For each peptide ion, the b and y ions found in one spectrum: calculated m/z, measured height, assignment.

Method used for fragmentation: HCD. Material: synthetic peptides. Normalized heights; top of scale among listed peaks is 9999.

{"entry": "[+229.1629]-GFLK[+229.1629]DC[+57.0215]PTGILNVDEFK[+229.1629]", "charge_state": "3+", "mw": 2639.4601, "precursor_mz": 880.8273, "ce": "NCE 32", "peaks": [[287.192,204,"b1"],[376.276,1837,"y1"],[434.260,408,"b2"],[452.805,612,"b4(2+)"],[510.318,9999,"b5(2+)"],[523.344,2245,"y2"],[547.344,408,"b3"],[590.333,2654,"b6(2+)"],[638.860,408,"b7(2+)"],[652.387,3469,"y3"],[689.384,2245,"b8(2+)"],[717.894,5917,"b9(2+)"],[731.411,408,"y11(2+)"],[767.414,4489,"y4"],[774.436,7753,"b10(2+)"],[830.978,5102,"b11(2+)"],[866.482,2654,"y5"],[888.000,4897,"b12(2+)"],[937.534,2041,"b13(2+)"],[980.525,3674,"y6"],[995.048,2654,"b14(2+)"],[1019.629,1020,"b5"],[1047.569,408,"y14(2+)"],[1059.569,1224,"b15(2+)"],[1093.609,2856,"y7"],[1104.111,204,"y15(2+)"],[1133.103,408,"b16(2+)"],[1177.645,204,"y16(2+)"],[1179.660,408,"b6"],[1263.715,816,"y9"],[1364.762,204,"y10"],[1461.815,612,"y11"],[1547.866,204,"b10"],[1621.846,1224,"y12"]]}

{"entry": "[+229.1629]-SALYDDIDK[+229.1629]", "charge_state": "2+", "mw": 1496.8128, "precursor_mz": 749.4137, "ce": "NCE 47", "peaks": [[317.202,9999,"b1"],[376.276,5898,"y1"],[388.239,9198,"b2"],[491.303,1000,"y2"],[501.323,2700,"b3"],[604.387,600,"y3"],[664.387,400,"b4"],[719.414,400,"y4"],[779.414,800,"b5"],[834.441,100,"y5"],[894.441,1200,"b6"]]}

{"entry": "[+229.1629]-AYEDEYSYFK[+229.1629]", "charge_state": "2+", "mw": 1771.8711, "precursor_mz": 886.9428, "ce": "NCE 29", "peaks": [[301.207,6098,"b1"],[376.276,6498,"y1"],[464.271,3200,"b2"],[523.344,4799,"y2"],[593.313,3999,"b3"],[686.407,3000,"y3"],[708.340,9999,"b4"],[773.440,4299,"y4"],[837.383,4899,"b5"],[936.503,3899,"y5"],[1000.446,3798,"b6"],[1065.545,7299,"y6"],[1087.478,3401,"b7"],[1180.572,3501,"y7"],[1250.542,3100,"b8"],[1309.615,2500,"y8"],[1397.610,2700,"b9"],[1472.678,3999,"y9"]]}

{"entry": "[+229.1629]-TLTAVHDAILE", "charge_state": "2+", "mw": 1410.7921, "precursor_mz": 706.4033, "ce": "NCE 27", "peaks": [[261.145,200,"y2"],[426.761,600,"b6(2+)"],[484.274,3100,"b7(2+)"],[519.793,9999,"b8(2+)"],[576.335,6899,"b9(2+)"],[616.387,300,"b4"],[632.877,2199,"b10(2+)"],[715.455,1100,"b5"],[852.514,300,"b6"],[967.541,200,"b7"],[1038.578,200,"b8"],[1151.662,100,"b9"]]}

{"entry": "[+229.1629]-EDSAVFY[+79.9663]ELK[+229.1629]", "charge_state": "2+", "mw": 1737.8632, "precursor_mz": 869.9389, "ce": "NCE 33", "peaks": [[359.213,700,"b1"],[376.276,9999,"y1"],[474.240,2400,"b2"],[489.360,7597,"y2"],[561.272,500,"b3"],[618.402,600,"y3"],[632.309,900,"b4"],[633.323,400,"y8(2+)"],[731.377,1200,"b5"],[861.432,4699,"y4"],[878.446,400,"b6"],[1008.500,800,"y5"],[1107.569,400,"y6"],[1178.606,200,"y7"],[1250.518,300,"b8"],[1265.638,500,"y8"],[1363.602,300,"b9"]]}

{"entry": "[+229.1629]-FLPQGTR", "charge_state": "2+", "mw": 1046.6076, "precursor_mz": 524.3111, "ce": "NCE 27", "peaks": [[175.119,7499,"y1"],[276.167,400,"y2"],[333.188,500,"y3"],[377.239,5400,"b1"],[490.323,9999,"b2"],[558.299,7099,"y5"],[671.383,3200,"y6"],[715.434,2700,"b4"],[772.456,1300,"b5"],[873.503,2700,"b6"]]}

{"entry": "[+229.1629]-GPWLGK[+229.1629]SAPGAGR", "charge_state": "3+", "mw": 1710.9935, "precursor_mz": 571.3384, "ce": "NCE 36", "peaks": [[175.119,5297,"y1"],[232.140,500,"y2"],[287.192,4099,"b1"],[384.244,400,"b2"],[457.252,3999,"y5"],[486.793,600,"y8(2+)"],[515.304,3000,"y9(2+)"],[528.289,1300,"y6"],[549.347,2300,"b6(2+)"],[570.324,2600,"b3"],[571.846,9999,"y10(2+)"],[592.863,3701,"b7(2+)"],[615.321,1700,"y7"],[628.382,7699,"b8(2+)"],[664.885,1000,"y11(2+)"],[683.408,1700,"b4"],[705.419,2900,"b10(2+)"],[713.412,6699,"y12(2+)"],[740.429,1000,"b5"],[740.937,2300,"b11(2+)"],[769.448,5200,"b12(2+)"],[1029.600,1899,"y9"],[1142.684,800,"y10"]]}

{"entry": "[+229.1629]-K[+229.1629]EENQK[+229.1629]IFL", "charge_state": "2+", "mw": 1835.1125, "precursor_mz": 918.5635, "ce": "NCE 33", "peaks": [[587.428,1500,"b1"],[716.471,900,"b2"],[722.940,8700,"b6(2+)"],[749.512,700,"y4"],[779.482,9999,"b7(2+)"],[845.513,1000,"b3"],[853.016,7597,"b8(2+)"],[877.571,500,"y5"],[959.556,600,"b4"],[991.614,900,"y6"],[1087.615,800,"b5"],[1120.656,700,"y7"],[1249.699,900,"y8"]]}